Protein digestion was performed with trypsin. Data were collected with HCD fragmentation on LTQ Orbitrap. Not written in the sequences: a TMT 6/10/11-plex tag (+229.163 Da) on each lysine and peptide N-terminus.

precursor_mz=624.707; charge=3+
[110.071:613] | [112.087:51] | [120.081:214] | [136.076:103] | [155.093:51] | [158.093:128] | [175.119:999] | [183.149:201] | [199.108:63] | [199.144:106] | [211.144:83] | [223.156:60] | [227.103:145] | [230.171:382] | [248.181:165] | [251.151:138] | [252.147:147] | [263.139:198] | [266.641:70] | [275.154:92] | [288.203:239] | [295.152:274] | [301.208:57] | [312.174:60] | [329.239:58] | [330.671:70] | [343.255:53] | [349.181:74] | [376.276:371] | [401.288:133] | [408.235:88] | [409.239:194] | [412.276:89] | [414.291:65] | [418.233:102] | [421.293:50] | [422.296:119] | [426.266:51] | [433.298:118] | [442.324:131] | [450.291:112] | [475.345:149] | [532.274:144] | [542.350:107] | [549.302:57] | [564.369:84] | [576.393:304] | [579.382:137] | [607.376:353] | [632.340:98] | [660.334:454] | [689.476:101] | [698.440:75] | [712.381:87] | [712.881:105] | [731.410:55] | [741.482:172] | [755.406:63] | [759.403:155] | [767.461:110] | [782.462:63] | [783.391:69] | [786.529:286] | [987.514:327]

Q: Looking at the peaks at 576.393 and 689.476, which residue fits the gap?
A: Gap 113.083: leucine or isoleucine (L/I), residue mass 113.084.

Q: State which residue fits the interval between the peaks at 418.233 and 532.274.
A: Gap of 114.041 observed, consistent with residue mass 114.043 for asparagine (N).

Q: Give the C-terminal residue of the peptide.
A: The residue is lysine (K).

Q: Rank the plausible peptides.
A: GMNQVLDVPLTVK (0.99)

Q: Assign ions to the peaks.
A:
ion	m/z
y1	376.28
y2	475.35
y3	576.39
y4	689.48
y5	786.53
b2	418.23
b3	532.27
b4	660.33
b5	759.40
b7	987.51
a4	632.34
a5	731.41
whole tag	230.17

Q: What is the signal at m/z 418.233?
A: The ion observed at m/z 418.233 is b2. It represents the first 2 residues (GM), charge 1+.

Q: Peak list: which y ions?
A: y1, y2, y3, y4 and y5.

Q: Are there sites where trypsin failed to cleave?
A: None were missed.

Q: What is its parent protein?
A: tRNA-dihydrouridine(47) synthase [NAD(P)(+)]-like (DUS3L, Q96G46), residues 423 to 435.